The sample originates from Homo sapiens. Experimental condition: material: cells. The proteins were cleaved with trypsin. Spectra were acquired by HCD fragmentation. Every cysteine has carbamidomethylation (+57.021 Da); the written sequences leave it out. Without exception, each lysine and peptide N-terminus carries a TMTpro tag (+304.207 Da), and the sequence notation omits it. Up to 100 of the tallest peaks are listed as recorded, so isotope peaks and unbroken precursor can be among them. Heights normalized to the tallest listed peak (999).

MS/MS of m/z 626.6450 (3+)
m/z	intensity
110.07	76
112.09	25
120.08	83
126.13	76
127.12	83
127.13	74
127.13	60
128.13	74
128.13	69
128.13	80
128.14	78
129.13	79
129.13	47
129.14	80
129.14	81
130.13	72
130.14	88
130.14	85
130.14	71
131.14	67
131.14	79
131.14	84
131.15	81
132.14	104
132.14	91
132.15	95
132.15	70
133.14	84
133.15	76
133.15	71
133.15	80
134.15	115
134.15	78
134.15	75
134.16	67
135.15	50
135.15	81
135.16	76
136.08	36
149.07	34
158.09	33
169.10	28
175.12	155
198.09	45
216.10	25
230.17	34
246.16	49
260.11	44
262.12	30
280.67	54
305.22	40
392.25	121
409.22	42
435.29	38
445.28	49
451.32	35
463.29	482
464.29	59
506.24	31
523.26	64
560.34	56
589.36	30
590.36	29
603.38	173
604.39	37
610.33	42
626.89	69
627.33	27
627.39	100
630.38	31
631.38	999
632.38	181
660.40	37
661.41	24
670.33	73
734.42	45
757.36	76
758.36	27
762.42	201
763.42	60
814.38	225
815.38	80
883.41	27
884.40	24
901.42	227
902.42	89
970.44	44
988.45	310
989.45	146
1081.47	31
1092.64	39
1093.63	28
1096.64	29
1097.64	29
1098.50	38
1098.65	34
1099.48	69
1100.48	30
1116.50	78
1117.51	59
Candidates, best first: {"SAPAMQSSGSFNYAR": "confident"}
Molecular formula: C74[13C]7H125N21[15N]2O26S; Calculated monoisotopic mass: 1876.9062 Da; Share of listed intensity explained: 90%; Cleavages seen: 14 of 14; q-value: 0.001; Protein match: Palladin (PALLD, Q8WX93); Observed mass: 1876.913 Da; Residues whose order the peaks leave open: none
Marked peaks:
112.09  immonium R-NH3
120.08  immonium F
126.13  reporter ion
127.12  reporter ion
127.13  reporter ion
127.13  reporter ion
128.13  reporter ion
128.13  reporter ion
128.13  reporter ion
128.14  reporter ion
129.13  reporter ion
129.13  reporter ion
129.14  reporter ion
129.14  reporter ion
130.13  reporter ion
130.14  reporter ion
130.14  reporter ion
130.14  reporter ion
131.14  reporter ion
131.14  reporter ion
131.14  reporter ion
131.15  reporter ion
132.14  reporter ion
132.14  reporter ion
132.15  reporter ion
132.15  reporter ion
133.14  reporter ion
133.15  reporter ion
133.15  reporter ion
133.15  reporter ion
134.15  reporter ion
134.15  reporter ion
134.15  reporter ion
134.16  reporter ion
135.15  reporter ion
135.15  reporter ion
135.16  reporter ion
136.08  immonium Y
158.09  y1-NH3
169.10  int. AP
175.12  y1
198.09  int. QS-H2O
216.10  int. QS
246.16  y2
260.11  int. MQ
262.12  int. FN
305.22  cleaved tag
392.25  b1
409.22  y3
435.29  a2
445.28  b2-H2O
463.29  b2
464.29  b2 iso1
506.24  y4-NH3
523.26  y4
560.34  b3
603.38  a4
604.39  a4 iso1
631.38  b4
632.38  b4 iso1
670.33  y5
734.42  a5
757.36  y6
758.36  y6 iso1
762.42  b5
763.42  b5 iso1
814.38  y7
815.38  y7 iso1
883.41  y8-H2O
884.40  y8-NH3
901.42  y8
902.42  y8 iso1
970.44  y9-H2O
988.45  y9
989.45  y9 iso1
1098.50  y10-H2O
1099.48  y10-NH3
1100.48  y10-NH3 iso1
1116.50  y10
1117.51  y10 iso1